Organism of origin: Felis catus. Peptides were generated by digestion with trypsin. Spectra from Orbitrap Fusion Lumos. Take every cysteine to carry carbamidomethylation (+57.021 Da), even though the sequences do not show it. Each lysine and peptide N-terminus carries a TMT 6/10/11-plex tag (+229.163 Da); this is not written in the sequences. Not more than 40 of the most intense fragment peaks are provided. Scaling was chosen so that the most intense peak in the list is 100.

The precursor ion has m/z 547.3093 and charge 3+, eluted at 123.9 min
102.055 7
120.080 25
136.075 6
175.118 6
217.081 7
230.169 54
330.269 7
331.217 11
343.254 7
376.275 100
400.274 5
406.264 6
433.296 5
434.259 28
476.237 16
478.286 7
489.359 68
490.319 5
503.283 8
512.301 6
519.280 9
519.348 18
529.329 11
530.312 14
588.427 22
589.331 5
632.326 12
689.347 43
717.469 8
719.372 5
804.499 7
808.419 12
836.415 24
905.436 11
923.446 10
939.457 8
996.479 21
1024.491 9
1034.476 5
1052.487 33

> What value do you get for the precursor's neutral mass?
With 1.00728 as the proton mass, (m/z − 1.00728) × 3 = 1638.906 Da.

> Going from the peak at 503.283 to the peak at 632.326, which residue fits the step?
The gap comes to 129.043. The residue that fits is glutamate (E), residue mass 129.043.

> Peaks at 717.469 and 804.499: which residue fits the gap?
The distance between the peaks is 87.030, which fits the residue mass of serine (S), 87.032.

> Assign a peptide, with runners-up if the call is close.
LCEGFSEVLK
P(correct): 0.99

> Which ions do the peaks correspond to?
y1 (376.28); y2 (489.36); y3 (588.43); y4 (717.47); y5 (804.50); b1 (343.25); b2 (503.28); b3 (632.33); b4 (689.35); b5 (836.42); b6 (923.45); b7 (1052.49); b6-H2O (905.44); b7-H2O (1034.48); a5 (808.42); a7 (1024.49); internal SE (217.08); imm(E) (102.06); imm(F) (120.08); intact tag (230.17)